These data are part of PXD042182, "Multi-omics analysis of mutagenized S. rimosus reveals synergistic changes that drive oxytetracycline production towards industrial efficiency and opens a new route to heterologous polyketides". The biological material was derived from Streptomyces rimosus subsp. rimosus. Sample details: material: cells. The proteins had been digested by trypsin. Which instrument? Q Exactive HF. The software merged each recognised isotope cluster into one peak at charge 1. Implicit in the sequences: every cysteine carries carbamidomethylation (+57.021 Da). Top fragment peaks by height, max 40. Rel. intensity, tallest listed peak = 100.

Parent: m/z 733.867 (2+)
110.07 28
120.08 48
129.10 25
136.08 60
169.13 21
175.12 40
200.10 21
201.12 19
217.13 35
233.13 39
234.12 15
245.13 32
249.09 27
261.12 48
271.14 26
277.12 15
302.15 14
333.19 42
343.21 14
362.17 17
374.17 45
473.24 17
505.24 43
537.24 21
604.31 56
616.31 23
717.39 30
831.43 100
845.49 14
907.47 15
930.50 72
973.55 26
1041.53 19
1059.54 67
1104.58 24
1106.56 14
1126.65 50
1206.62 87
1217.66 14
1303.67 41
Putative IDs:
1. YPFEVNLVGDASR (very strong)
Molecular formula: C66H99N17O21
Share of listed intensity explained: 70%
Backbone bonds with an ion: 10 of 12
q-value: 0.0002
Protein: Thiamine pyrophosphate-containing protein YdaP (ydaP, A0ABY3YWH3)
Observed mass: 1465.719 Da
Ions assigned: 120.08: imm. F; 136.08: imm. Y; 175.12: y1; 217.13: int(PF-28); 233.13: a2; 245.13: int(PF); 261.12: b2; 277.12: int(FE); 333.19: y3; 374.17: int(PFE); 473.24: int(PFEV); 505.24: y5; 537.24: b4; 604.31: y6; 717.39: y7; 831.43: y8; 930.50: y9; 1041.53: y10-18; 1059.54: y10; 1206.62: y11; 1303.67: y12